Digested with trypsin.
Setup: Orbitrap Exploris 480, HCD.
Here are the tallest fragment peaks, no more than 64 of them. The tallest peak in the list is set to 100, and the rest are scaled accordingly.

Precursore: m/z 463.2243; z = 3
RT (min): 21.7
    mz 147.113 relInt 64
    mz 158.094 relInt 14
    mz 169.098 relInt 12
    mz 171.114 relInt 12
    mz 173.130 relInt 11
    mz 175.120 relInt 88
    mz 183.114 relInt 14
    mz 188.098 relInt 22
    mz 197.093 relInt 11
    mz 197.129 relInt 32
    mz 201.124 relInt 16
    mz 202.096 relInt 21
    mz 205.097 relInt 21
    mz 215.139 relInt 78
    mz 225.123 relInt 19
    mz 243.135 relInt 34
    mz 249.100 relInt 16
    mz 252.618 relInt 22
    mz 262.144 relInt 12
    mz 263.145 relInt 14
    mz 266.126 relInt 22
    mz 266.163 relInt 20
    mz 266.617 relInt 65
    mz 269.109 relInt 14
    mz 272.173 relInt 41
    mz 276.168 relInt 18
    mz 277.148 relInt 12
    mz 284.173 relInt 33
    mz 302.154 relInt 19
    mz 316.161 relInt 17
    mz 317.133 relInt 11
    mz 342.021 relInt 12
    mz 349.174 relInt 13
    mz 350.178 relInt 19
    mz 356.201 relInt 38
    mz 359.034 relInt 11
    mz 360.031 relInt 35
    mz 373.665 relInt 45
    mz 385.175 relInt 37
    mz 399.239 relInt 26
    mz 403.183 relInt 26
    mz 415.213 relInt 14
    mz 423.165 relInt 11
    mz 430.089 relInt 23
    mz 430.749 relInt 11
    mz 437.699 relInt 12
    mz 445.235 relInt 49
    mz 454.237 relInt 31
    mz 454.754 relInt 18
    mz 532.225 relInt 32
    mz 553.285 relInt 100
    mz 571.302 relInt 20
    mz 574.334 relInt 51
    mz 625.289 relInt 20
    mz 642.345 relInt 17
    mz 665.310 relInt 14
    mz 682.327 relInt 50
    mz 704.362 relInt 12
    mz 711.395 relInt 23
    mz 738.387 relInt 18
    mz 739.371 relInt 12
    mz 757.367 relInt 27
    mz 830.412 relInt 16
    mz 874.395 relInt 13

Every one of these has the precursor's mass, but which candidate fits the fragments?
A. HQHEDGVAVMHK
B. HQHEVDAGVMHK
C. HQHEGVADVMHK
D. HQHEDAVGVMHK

Answer: B
Matching the b and y ions to the spectrum gives 10 for A, 14 for B, 10 for C and 11 for D.

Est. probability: 99%
Matched peaks:
y1 147.113
b3(2+) 202.096
b2-NH3 249.100
b2 266.126
y2-H2O 266.163
b4(2+) 266.617
y2 284.173
b6(2+) 373.665
b3-H2O 385.175
b3 403.183
y3 415.213
b8(2+) 437.699
b4 532.225
y5 571.302
y6 642.345
y7 757.367
b8 874.395